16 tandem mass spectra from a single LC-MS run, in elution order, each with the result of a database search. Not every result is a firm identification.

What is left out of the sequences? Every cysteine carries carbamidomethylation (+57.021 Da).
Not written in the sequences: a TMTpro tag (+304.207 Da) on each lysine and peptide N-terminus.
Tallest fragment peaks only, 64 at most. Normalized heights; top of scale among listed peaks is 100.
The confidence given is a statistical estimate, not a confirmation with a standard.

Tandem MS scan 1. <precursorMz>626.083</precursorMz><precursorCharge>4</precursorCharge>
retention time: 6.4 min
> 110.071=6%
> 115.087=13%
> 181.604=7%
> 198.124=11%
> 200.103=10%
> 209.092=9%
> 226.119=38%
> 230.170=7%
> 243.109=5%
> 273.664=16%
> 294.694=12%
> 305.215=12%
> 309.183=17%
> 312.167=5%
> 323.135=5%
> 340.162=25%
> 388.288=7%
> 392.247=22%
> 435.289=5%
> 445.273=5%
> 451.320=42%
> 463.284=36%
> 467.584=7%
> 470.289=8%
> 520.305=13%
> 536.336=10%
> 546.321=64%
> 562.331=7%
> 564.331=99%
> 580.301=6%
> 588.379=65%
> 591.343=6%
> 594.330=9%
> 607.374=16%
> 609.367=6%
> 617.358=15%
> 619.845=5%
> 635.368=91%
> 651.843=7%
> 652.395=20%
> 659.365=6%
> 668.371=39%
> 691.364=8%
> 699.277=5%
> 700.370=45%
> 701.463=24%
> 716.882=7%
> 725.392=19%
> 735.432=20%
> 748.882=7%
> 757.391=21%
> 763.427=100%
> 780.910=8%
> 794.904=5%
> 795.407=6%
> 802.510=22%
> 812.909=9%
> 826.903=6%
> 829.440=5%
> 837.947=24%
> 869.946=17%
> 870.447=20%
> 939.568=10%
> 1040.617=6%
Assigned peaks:
451.320 y1 +K
588.379 y2 +H
294.694 y2++
701.463 y3 +I
802.510 y4 +T
939.568 y5 +H
470.289 y5++
1040.617 y6 +T
594.330 y7++ +M[+15.9949]
651.843 y8++ +D
700.370 y9++ +P
757.391 y10++ +N
869.946 y12++ +PQ
580.301 y12+++
392.247 b1 +S
463.284 b2 +A
564.331 b3 +T
635.368 b4 +A
763.427 b5 +Q
562.331 y7-CH4SO++
619.845 y8-CH4SO++
668.371 y9-CH4SO++
691.364 y9-H2O++
725.392 y10-CH4SO++
748.882 y10-NH3++
812.909 y11-NH3++
837.947 y12-CH4SO++
445.273 b2-H2O
546.321 b3-H2O
617.358 b4-H2O
435.289 a2
536.336 a3
607.374 a4
735.432 a5
198.124 internal QP-CO
200.103 internal AQ
226.119 internal QP
243.109 internal QN
340.162 internal PQN
699.277 internal PQNPDM[+15.9949]
110.071 H immonium
305.215 cleaved tag
870.447 y12++ iso1
Ranked matches:
1. SATAQPQNPDM[+15.9949]THTIHK (99%)

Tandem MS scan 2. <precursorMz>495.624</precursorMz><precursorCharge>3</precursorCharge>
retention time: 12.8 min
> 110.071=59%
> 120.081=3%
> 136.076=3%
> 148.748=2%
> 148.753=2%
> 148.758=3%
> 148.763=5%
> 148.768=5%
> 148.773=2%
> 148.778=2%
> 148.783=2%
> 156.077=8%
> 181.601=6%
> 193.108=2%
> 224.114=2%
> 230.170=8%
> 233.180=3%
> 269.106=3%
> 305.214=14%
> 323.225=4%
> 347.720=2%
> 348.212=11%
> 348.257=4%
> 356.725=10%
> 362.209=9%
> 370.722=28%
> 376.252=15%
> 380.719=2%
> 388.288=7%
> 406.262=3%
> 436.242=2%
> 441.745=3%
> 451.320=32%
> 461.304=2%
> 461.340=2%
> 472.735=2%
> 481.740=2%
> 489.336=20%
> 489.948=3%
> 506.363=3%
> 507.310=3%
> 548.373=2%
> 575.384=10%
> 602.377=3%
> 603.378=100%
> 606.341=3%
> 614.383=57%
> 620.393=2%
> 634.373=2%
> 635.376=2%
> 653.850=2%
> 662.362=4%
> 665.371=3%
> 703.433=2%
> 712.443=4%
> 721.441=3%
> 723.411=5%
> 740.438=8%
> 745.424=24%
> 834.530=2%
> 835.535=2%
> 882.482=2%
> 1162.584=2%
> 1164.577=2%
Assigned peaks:
451.320 y1 +K
614.383 y2 +Y
745.424 y3 +M
882.482 y4 +H
441.745 y4++
376.252 b1 +A
489.336 b2 +L
603.378 b3 +N
740.438 b4 +H
370.722 b4++
436.242 b5++ +M
723.411 b4-NH3
362.209 b4-NH3++
348.257 a1
461.340 a2
575.384 a3
712.443 a4
489.948 parent-NH3+++
269.106 internal HM
110.071 H immonium
136.076 Y immonium
305.214 cleaved tag
Ranked matches:
1. ALNHMYK (99%)

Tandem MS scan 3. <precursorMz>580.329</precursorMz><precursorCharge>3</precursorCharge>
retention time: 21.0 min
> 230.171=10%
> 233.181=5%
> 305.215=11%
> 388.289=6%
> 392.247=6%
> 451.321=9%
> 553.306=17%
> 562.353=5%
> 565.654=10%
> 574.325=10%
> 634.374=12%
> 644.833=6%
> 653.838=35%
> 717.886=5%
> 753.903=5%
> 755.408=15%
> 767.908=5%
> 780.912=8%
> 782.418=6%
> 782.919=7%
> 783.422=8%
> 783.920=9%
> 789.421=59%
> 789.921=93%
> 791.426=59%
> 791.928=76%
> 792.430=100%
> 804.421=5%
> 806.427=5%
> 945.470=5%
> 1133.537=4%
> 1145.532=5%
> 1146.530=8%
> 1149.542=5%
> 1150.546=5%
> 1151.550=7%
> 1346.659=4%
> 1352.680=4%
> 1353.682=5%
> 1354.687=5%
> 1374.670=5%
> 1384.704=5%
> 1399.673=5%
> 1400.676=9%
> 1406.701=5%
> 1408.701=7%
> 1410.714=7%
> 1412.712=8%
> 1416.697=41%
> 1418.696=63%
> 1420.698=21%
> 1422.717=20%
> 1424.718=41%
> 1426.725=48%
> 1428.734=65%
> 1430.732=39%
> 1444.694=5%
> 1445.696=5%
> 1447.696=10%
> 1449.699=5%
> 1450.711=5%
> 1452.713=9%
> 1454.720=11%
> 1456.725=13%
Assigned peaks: no assignments
Ranked matches: no peptide assigned

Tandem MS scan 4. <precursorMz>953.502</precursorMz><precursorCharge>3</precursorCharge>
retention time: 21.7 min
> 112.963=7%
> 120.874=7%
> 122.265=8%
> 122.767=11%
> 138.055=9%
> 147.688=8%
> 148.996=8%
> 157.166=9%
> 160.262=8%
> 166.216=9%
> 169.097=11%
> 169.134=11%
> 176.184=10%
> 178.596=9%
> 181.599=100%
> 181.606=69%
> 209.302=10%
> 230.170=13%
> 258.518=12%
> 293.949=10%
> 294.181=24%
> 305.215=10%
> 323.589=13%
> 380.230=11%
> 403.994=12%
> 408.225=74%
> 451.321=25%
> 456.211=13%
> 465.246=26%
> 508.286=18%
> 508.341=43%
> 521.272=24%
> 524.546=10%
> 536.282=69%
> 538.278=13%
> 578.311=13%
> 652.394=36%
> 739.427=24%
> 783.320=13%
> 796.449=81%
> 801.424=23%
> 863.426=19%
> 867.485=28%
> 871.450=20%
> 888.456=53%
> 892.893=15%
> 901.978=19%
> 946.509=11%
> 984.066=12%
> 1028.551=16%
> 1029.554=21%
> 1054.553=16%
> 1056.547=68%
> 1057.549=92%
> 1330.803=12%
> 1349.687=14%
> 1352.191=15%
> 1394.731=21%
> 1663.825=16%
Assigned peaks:
451.321 y1 +K
508.341 y2 +G
652.394 y4 +GS
739.427 y5 +S
796.449 y6 +G
867.485 y7 +A
465.246 b1 +C
536.282 b2 +A
801.424 b5 +PPA
888.456 b6 +S
1056.547 b8 +PA
508.286 a2
1028.551 a8
294.181 internal PPV
408.225 internal PPVN
456.211 internal PATAD
521.272 internal PPASPA
305.215 cleaved tag
1029.554 a8 iso1
1057.549 b8 iso1
Ranked matches:
1. CAPPASPAPPVNPATADAAGSGSGK as its M+2 isotope (90%)

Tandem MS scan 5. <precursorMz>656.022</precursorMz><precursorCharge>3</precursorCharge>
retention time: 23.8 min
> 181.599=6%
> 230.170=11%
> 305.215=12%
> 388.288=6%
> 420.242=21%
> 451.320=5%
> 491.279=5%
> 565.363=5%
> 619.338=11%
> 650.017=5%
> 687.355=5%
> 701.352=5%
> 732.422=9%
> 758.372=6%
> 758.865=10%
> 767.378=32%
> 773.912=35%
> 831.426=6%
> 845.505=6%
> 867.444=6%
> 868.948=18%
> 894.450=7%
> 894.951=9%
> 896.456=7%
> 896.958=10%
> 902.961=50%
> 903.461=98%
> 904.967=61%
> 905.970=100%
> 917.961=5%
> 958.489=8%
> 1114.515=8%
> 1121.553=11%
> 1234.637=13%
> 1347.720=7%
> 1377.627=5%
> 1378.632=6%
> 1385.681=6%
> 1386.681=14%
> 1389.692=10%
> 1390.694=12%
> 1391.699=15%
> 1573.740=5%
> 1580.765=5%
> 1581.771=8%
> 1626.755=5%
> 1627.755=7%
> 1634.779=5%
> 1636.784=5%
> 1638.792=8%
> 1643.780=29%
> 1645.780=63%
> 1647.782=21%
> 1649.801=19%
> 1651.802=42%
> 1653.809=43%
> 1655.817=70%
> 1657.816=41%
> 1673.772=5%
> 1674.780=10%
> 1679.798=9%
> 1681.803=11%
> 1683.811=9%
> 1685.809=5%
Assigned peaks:
451.320 y1 +K
565.363 y2 +N
958.489 y6
1121.553 y7 +Y
1234.637 y8 +L
1347.720 y9 +I
773.912 y11++ +AQ
420.242 b1 +D
491.279 b2 +A
619.338 b3 +Q
732.422 b4 +I
845.505 b5 +L
650.017 parent-H2O+++
305.215 cleaved tag
Ranked matches:
1. DAQILYNAGENK and a sodium ion in place of a proton (+21.982 Da), position not fixed by the fragments (40%)
2. anything else (60%)

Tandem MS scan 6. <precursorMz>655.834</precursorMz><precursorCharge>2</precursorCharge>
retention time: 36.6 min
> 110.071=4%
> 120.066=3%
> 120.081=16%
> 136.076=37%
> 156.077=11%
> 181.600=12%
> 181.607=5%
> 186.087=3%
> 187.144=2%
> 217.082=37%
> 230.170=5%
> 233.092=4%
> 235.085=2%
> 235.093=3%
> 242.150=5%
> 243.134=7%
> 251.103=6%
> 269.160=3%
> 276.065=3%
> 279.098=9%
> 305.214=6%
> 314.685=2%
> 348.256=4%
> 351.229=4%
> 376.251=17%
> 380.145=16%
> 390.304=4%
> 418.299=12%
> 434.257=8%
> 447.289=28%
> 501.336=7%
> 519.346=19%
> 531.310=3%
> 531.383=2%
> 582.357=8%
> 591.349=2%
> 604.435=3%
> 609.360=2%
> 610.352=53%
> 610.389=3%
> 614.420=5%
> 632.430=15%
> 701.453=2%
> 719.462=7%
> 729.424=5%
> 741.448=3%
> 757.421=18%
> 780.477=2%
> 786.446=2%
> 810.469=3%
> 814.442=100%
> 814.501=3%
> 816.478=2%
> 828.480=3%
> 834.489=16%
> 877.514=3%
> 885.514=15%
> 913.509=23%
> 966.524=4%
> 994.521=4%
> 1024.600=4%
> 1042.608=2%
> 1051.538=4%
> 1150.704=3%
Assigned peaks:
120.066 y1 +T
235.093 y2 +D
376.251 b1 +A
447.289 b2 +A
610.352 b3 +Y
757.421 b4 +F
814.442 b5 +G
913.509 b6 +V
217.082 y2-H2O
380.145 y3-H2O
348.256 a1
582.357 a3
729.424 a4
786.446 a5
885.514 a6
251.103 internal YD-CO
279.098 internal YD
120.081 F immonium
136.076 Y immonium
305.214 cleaved tag
Ranked matches:
1. AAYFGVYDT (99%)

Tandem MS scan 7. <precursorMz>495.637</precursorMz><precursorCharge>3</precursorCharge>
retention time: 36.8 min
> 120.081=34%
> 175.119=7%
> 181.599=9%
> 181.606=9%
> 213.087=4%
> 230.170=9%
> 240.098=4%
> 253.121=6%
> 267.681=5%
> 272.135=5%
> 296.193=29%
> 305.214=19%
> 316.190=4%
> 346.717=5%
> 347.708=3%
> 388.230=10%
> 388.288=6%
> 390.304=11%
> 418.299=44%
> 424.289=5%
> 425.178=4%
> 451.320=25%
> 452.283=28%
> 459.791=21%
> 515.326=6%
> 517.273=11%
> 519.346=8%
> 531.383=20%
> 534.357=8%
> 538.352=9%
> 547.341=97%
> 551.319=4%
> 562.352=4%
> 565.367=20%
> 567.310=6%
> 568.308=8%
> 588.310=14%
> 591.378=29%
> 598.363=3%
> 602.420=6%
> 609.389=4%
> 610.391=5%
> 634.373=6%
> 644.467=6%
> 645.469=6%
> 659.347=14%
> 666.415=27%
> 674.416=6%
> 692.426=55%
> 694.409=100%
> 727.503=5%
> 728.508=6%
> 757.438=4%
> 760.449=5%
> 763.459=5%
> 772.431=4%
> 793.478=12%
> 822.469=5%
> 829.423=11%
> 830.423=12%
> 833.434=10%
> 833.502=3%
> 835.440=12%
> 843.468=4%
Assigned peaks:
451.320 y1 +K
534.357 y2 +T[-18.0106]
267.681 y2++
591.378 y3 +G
296.193 y3++
692.426 y4 +T
346.717 y4++
418.299 b1 +I
547.341 b2 +E
694.409 b3 +F
793.478 b4 +V
674.416 y4-H2O
390.304 a1
519.346 a2
666.415 a3
120.081 F immonium
305.214 cleaved tag
Ranked matches:
1. IEFVTGT[-18.0106]K (85%)
2. IEFVT[-18.0106]GTK (5%)
The site of the modification is ambiguous.

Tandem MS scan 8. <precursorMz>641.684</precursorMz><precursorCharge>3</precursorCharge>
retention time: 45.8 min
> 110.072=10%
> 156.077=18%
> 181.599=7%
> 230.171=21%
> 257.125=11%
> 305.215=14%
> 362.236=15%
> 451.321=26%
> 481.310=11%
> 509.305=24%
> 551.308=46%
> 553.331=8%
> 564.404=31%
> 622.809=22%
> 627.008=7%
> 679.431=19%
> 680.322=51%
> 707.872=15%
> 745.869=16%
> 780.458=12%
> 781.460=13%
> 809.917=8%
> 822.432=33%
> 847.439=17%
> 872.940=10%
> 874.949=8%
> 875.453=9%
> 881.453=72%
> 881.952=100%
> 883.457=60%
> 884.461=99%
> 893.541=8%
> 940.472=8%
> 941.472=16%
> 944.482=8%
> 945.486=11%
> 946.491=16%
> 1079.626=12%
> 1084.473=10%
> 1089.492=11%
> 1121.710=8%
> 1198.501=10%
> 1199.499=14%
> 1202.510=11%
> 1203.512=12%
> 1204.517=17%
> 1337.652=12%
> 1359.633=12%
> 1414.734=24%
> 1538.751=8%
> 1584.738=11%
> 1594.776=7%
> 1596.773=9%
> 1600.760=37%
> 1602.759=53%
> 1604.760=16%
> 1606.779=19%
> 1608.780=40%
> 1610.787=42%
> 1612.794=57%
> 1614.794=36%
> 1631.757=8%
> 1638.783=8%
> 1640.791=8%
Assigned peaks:
451.321 y1 +K
564.404 y2 +I
679.431 y3 +D
551.308 y7++
1414.734 y10 +PTD
707.872 y10++
362.236 b1 +G
509.305 b2 +F
822.432 b5 +PTD
1359.633 b10
875.453 b6-H2O
481.310 a2
305.215 cleaved tag
Ranked matches:
1. GFPTDATLDDIK plus a sodium ion in place of a proton (+21.982 Da), site not determined (90%)

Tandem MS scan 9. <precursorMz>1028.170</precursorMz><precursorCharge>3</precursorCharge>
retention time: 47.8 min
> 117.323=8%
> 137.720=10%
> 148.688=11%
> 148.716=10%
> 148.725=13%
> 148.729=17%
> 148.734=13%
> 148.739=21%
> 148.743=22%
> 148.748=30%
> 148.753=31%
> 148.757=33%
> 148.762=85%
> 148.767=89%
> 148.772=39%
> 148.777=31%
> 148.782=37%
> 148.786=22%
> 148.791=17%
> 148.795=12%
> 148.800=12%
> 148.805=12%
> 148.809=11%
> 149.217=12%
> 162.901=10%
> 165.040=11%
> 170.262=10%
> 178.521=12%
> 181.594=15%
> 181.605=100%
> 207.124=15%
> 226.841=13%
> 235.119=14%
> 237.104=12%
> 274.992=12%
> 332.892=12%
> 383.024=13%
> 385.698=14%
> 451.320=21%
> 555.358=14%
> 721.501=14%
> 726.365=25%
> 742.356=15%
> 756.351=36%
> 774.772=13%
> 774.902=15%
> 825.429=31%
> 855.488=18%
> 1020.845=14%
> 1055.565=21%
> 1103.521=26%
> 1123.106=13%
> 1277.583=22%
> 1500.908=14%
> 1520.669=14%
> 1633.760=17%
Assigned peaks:
451.320 y1 +K
855.488 y4 +FQE
1055.565 y6 +AE
726.365 b3 +EYE
825.429 b4 +V
1103.521 b6 +YD
1277.583 b8 +SS
756.351 b10++ +PH
Ranked matches:
1. EYEVYDSSPHLECLAEFQEK as its M+1 isotope (80%)
2. anything else (20%)

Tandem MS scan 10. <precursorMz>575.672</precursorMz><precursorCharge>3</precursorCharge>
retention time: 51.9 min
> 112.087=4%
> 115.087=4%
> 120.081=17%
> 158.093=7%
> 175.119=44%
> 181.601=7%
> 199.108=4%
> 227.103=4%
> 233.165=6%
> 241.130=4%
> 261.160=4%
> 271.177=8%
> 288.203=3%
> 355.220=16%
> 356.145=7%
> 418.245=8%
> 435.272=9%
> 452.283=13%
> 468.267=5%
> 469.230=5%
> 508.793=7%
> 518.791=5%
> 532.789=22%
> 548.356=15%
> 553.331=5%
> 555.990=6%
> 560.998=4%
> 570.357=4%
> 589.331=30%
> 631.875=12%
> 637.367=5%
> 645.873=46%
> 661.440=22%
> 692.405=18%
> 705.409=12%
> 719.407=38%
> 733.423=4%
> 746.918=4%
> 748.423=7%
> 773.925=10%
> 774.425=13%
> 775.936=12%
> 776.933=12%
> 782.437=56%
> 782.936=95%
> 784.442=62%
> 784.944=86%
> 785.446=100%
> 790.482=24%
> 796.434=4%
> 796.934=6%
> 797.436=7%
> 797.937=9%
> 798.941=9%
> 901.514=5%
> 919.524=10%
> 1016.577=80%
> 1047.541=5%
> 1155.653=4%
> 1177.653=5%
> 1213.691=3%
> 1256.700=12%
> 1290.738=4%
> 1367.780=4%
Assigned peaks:
175.119 y1 +R
288.203 y2 +L
435.272 y3 +F
548.356 y4 +I
661.440 y5 +I
790.482 y6 +E
919.524 y7 +E
1016.577 y8 +P
508.793 y8++
637.367 y10++ +TR
452.283 b1 +F
553.331 b2 +T
355.220 b3++ +R
468.267 b5++ +PE
532.789 b6++ +E
1177.653 b7 +I
589.331 b7++
1290.738 b8 +I
645.873 b8++
719.407 b9++ +F
158.093 y1-NH3
271.177 y2-NH3
418.245 y3-NH3
901.514 y7-H2O
1155.653 y9-NH3
1256.700 y10-NH3
692.405 b3-NH3
1047.541 b6-NH3
199.108 internal PE-CO
227.103 internal PE
233.165 internal IF-CO
261.160 internal IF
356.145 internal PEE
469.230 internal PEEI
112.087 R-NH3 immonium
120.081 F immonium
Ranked matches:
1. FTRPEEIIFLR (99%)

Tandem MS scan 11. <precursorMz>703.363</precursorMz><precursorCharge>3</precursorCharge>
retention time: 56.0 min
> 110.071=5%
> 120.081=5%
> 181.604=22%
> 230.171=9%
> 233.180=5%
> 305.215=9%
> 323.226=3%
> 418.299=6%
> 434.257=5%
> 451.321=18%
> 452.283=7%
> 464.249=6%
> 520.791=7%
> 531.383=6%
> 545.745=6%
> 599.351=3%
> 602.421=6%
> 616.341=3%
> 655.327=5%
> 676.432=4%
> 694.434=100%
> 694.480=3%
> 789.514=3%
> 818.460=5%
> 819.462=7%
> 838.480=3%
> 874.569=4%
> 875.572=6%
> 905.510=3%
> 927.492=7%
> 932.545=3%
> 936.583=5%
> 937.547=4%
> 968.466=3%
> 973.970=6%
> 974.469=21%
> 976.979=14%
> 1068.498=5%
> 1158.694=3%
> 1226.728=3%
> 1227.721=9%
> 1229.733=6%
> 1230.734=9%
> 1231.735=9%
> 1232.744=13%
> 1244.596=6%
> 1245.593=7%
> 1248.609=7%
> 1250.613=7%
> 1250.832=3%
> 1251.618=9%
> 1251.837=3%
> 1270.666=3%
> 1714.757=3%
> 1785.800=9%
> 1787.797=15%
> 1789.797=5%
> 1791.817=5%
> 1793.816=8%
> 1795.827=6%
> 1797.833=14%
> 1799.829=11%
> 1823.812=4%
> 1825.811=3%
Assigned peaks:
451.321 y1 +K
927.492 y5
464.249 y5++
520.791 y6++ +L
1270.666 y8 +TE
434.257 b1 +E
1068.498 b6
305.215 cleaved tag
Ranked matches:
1. ESWMTELPPEMK plus a sodium ion in place of a proton (+21.982 Da), site not determined (40%)
2. anything else (60%)

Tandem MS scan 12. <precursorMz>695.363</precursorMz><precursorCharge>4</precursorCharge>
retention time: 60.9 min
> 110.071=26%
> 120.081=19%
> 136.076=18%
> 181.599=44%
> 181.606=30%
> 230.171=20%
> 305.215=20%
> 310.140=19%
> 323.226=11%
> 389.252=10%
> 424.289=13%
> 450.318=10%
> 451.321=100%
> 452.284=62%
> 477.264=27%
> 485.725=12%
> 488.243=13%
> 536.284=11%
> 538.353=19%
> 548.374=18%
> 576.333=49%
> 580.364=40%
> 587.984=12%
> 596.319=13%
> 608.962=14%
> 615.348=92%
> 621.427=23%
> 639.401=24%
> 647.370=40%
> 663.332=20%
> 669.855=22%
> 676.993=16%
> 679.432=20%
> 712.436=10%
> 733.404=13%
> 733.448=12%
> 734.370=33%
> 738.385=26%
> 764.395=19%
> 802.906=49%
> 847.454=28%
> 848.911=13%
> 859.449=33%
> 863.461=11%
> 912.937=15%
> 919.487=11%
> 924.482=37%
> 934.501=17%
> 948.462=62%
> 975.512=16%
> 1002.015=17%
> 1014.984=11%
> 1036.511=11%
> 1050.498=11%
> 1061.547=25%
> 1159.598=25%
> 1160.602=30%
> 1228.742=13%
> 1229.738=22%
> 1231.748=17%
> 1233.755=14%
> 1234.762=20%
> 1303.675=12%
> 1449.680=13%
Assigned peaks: no assignments
Ranked matches: no confident match

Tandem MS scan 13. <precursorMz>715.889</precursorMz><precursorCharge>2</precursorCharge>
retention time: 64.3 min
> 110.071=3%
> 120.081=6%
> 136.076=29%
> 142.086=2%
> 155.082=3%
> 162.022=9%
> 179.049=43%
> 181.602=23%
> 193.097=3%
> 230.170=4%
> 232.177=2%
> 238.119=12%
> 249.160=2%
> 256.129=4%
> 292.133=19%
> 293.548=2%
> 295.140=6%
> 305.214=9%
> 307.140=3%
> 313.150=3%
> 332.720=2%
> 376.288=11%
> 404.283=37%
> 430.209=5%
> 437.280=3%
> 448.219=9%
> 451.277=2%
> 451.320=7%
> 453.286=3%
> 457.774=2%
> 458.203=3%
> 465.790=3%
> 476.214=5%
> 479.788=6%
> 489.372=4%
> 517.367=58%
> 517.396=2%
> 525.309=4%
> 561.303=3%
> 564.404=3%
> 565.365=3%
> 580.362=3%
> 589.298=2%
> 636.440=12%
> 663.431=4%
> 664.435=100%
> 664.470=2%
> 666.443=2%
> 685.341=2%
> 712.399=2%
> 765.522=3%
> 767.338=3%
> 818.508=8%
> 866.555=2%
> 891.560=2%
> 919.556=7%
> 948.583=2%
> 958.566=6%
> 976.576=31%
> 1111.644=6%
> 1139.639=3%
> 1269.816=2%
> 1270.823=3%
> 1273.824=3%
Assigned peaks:
179.049 y1 +C
292.133 y2 +L
767.338 y7
404.283 b1 +V
517.367 b2 +I
664.435 b3 +F
818.508 b5 +PG
919.556 b6 +T
976.576 b7 +G
1139.639 b8 +Y
958.566 b7-H2O
376.288 a1
489.372 a2
636.440 a3
891.560 a6
948.583 a7
1111.644 a8
155.082 internal PG
238.119 internal PGT-H2O
256.129 internal PGT
313.150 internal PGTG
476.214 internal PGTGY
589.298 internal PGTGYL
120.081 F immonium
136.076 Y immonium
305.214 cleaved tag
Ranked matches:
1. VIFPGTGYLC (99%)

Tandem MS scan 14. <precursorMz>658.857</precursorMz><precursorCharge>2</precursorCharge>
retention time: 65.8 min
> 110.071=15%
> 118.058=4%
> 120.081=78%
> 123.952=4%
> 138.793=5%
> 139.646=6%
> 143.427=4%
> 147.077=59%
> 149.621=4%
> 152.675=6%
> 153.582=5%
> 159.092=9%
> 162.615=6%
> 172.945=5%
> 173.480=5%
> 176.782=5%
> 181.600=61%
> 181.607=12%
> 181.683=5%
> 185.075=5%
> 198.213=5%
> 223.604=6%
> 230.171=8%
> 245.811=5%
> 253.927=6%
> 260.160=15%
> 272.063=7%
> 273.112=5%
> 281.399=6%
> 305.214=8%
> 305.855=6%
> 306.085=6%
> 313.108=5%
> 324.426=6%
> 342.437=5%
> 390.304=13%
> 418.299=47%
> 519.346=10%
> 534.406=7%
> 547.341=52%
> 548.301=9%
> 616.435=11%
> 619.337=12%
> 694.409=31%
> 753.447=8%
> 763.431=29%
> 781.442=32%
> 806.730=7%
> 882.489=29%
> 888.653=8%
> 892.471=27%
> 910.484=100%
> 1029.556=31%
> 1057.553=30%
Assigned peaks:
147.077 y1 +Q
260.160 y2 +I
418.299 b1 +I
547.341 b2 +E
694.409 b3 +F
781.442 b4 +S
910.484 b5 +E
1057.553 b6 +F
763.431 b4-H2O
892.471 b5-H2O
390.304 a1
519.346 a2
753.447 a4
882.489 a5
1029.556 a6
120.081 F immonium
305.214 cleaved tag
Ranked matches:
1. IEFSEFIQ (99%)

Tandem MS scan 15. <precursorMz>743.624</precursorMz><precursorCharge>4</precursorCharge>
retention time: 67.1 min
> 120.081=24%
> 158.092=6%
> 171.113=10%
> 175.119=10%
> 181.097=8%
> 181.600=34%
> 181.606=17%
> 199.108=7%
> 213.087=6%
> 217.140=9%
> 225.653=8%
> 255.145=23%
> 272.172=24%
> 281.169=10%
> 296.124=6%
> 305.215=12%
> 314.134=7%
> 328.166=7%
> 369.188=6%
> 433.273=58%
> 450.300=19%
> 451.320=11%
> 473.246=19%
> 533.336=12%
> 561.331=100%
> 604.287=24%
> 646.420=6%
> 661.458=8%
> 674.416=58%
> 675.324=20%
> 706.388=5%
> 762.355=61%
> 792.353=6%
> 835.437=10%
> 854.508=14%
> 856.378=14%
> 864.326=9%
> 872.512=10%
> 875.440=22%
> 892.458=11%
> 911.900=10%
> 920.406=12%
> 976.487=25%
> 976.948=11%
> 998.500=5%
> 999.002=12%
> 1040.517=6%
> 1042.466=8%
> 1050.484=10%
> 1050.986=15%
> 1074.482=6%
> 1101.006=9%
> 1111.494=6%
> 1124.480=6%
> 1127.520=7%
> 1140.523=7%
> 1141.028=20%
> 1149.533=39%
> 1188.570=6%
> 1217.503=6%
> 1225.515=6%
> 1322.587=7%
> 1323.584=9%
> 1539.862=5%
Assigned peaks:
175.119 y1 +R
272.172 y2 +P
473.246 y4 +SN
604.287 y5 +M
675.324 y6 +A
762.355 y7 +S
875.440 y8 +L
976.487 y9 +T
792.353 y14++
856.378 y15++ +Q
920.406 y16++ +Q
976.948 y17++ +L
1050.484 y18++ +F
1101.006 y19++ +T
1149.533 y20++ +P
433.273 b1 +Q
561.331 b2 +Q
674.416 b3 +L
872.512 b5 +PT
158.092 y1-NH3
255.145 y2-NH3
369.188 y3-NH3
911.900 y16-NH3++
1140.523 y20-H2O++
1141.028 y20-NH3++
854.508 b5-H2O
533.336 a2
646.420 a3
171.113 internal PT-CO
181.097 internal PT-H2O
199.108 internal PT
120.081 F immonium
305.215 cleaved tag
1050.986 y18++ iso1
Ranked matches:
1. QQLPTFLQQMQNPDTLSAMSNPR and a sodium ion in place of a proton (+21.982 Da), position not fixed by the fragments (90%)

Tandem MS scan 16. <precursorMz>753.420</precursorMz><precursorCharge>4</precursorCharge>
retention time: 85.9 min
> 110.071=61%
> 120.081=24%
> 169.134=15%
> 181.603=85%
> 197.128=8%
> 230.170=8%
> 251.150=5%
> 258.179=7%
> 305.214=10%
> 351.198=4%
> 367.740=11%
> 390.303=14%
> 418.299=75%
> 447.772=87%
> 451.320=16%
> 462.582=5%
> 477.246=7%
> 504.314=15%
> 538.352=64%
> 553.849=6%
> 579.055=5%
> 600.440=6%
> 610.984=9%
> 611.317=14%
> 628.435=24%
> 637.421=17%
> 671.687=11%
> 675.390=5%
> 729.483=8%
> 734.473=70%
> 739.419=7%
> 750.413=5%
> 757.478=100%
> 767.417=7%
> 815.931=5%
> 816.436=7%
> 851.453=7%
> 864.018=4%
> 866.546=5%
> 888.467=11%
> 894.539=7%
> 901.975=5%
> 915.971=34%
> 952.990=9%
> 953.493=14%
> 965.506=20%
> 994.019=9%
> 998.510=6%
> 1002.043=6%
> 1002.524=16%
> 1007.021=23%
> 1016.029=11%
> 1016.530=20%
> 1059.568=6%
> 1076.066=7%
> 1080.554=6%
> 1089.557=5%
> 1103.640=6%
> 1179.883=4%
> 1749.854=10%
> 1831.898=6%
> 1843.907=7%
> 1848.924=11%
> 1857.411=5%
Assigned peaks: no assignments
Ranked matches: unknown

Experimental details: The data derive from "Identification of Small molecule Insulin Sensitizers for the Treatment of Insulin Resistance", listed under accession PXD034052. Species sampled: Mus musculus. Sample details: multiplex: pooled TMTpro-16plex channels of mixed experimental conditions. Enzyme used for proteolysis: trypsin. The instrument in this experiment was Orbitrap Eclipse; ions were fragmented by HCD.